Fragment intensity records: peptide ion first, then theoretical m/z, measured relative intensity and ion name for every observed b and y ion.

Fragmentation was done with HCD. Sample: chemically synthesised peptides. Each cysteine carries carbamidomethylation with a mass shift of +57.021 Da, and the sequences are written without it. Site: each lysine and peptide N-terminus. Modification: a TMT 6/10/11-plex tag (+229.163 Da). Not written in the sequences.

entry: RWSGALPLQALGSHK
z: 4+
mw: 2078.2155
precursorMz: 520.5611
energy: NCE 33
mz_values: [257.171, 300.687, 329.198, 376.276, 385.740, 393.906, 394.224, 421.258, 450.766, 485.288, 499.293, 513.335, 541.830, 555.835, 590.356, 600.367, 619.864, 655.383, 657.388, 711.925, 740.435, 770.472, 783.951]
intensity_values: [0.67, 0.33, 0.47, 0.60, 0.27, 0.13, 0.13, 0.13, 1.00, 0.07, 0.20, 0.40, 0.13, 1.00, 0.13, 0.20, 0.80, 0.80, 0.60, 0.13, 0.13, 0.13, 0.07]
label: ["y2^2", "y3^2", "y4^2", "y1", "y5^2", "y9^3", "b5^2", "y6^2", "b6^2", "y7^2", "b7^2", "y2", "y8^2", "b8^2", "y9^2", "y3", "b9^2", "b10^2", "y4", "b11^2", "b12^2", "y5", "b13^2"]

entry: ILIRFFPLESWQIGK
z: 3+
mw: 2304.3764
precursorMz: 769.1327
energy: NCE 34
mz_values: [337.724, 343.254, 363.265, 376.276, 433.297, 436.800, 456.338, 510.334, 546.381, 558.860, 569.422, 615.402, 643.869, 674.440, 679.924, 723.440, 725.523, 816.479, 860.519, 868.988, 872.592, 880.508, 925.530, 937.051, 947.551, 965.561, 982.072, 1019.660, 1189.678, 1229.797, 1286.731, 1358.840, 1433.799, 1445.872, 1580.867, 1631.951, 1760.010, 1873.094]
intensity_values: [0.02, 0.13, 0.10, 0.14, 1.00, 0.03, 0.09, 0.10, 0.75, 0.08, 0.06, 0.12, 0.03, 0.40, 0.44, 0.36, 0.02, 0.21, 0.16, 0.02, 0.01, 0.63, 0.05, 0.14, 0.25, 0.04, 0.17, 0.09, 0.03, 0.04, 0.10, 0.13, 0.02, 0.14, 0.02, 0.07, 0.04, 0.01]
label: ["y4^2", "b1", "b4^2", "y1", "y2", "b5^2", "b2", "b6^2", "y3", "b7^2", "b3", "b8^2", "y9^2", "y4", "b9^2", "b10^2", "b4", "b11^2", "y5", "y12^2", "b5", "b12^2", "y13^2", "b13^2", "y6", "b14^2", "y14^2", "b6", "y8", "b8", "y9", "b9", "y10", "b10", "y11", "b11", "b12", "b13"]

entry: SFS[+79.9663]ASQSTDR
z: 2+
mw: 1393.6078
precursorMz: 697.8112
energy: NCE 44
mz_values: [175.119, 290.146, 317.202, 391.194, 464.271, 478.226, 606.284, 693.316, 764.353]
intensity_values: [1.00, 0.07, 0.31, 0.05, 0.11, 0.08, 0.03, 0.06, 0.06]
label: ["y1", "y2", "b1", "y3", "b2", "y4", "y5", "y6", "y7"]

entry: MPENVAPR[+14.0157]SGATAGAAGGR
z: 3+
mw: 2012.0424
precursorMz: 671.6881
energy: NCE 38
mz_values: [175.119, 289.162, 360.199, 361.211, 431.236, 458.263, 488.258, 559.295, 569.816, 571.805, 587.306, 607.323, 613.332, 656.858, 660.342, 677.361, 701.349, 713.879, 727.885, 731.379, 763.403, 778.400, 788.401, 791.914, 800.417, 826.927, 827.433, 862.951, 871.455, 875.433, 891.462, 919.973]
intensity_values: [0.08, 0.02, 0.03, 0.56, 0.01, 0.01, 0.04, 0.05, 0.04, 0.08, 0.12, 0.08, 0.02, 0.05, 0.07, 0.01, 0.28, 0.22, 0.02, 0.02, 0.01, 0.08, 0.08, 0.06, 0.11, 0.76, 1.00, 0.02, 0.27, 0.13, 0.02, 0.05]
label: ["y1", "y3", "y4", "b1", "y5", "b2", "y6", "y7", "b8^2", "y13^2", "b3", "y14^2", "b9^2", "y15^2", "y8", "b11^2", "b4", "y16^2", "b12^2", "y9", "b13^2", "y17^2", "y10", "b14^2", "b5", "y18^2", "b15^2", "b16^2", "b6", "y11", "b17^2", "b18^2"]

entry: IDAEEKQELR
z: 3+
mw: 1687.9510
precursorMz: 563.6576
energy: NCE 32
mz_values: [175.119, 288.203, 343.254, 417.246, 451.785, 458.281, 516.306, 529.318, 545.304, 572.834, 580.827, 616.346, 636.864, 658.361, 673.859, 701.385, 757.927, 787.404]
intensity_values: [0.24, 0.54, 0.06, 0.01, 0.12, 0.24, 0.14, 0.04, 0.02, 0.16, 0.02, 0.43, 0.18, 0.09, 0.12, 1.00, 0.27, 0.07]
label: ["y1", "y2", "b1", "y3", "y5^2", "b2", "y6^2", "b3", "y4", "b6^2", "y7^2", "y8^2", "b7^2", "b4", "y9^2", "b8^2", "b9^2", "b5"]

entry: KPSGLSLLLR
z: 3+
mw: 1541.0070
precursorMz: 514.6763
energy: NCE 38
mz_values: [175.119, 288.203, 294.218, 342.744, 386.258, 401.287, 414.771, 471.313, 478.300, 514.829, 571.371, 587.428, 601.403, 627.913, 684.455, 714.487, 771.513, 858.541, 955.594, 1141.734]
intensity_values: [0.65, 0.03, 0.67, 0.02, 0.05, 0.04, 0.12, 0.13, 0.07, 1.00, 0.92, 0.13, 0.11, 0.50, 0.11, 0.02, 0.08, 0.08, 0.53, 0.02]
label: ["y1", "y2", "b1^2", "b2^2", "y7^2", "y3", "b4^2", "b5^2", "y9^2", "b6^2", "b7^2", "b1", "y5", "b8^2", "b9^2", "y6", "b3", "y8", "y9", "b7"]

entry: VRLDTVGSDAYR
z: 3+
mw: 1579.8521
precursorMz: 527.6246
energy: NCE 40
mz_values: [175.119, 243.174, 299.716, 329.239, 338.182, 357.229, 407.753, 409.219, 457.287, 485.340, 485.798, 524.246, 529.314, 586.827, 611.278, 622.346, 668.300, 703.878, 767.368, 868.416, 983.443, 1096.527, 1172.647]
intensity_values: [0.51, 0.19, 0.02, 0.07, 0.05, 1.00, 0.10, 0.57, 0.04, 0.02, 0.06, 0.07, 0.06, 0.86, 0.06, 0.15, 0.48, 0.03, 0.11, 0.27, 0.04, 0.03, 0.05]
label: ["y1", "b2^2", "b3^2", "b1", "y2", "b4^2", "b5^2", "y3", "b6^2", "b2", "b7^2", "y4", "b8^2", "b9^2", "y5", "b10^2", "y6", "b11^2", "y7", "y8", "y9", "y10", "b9"]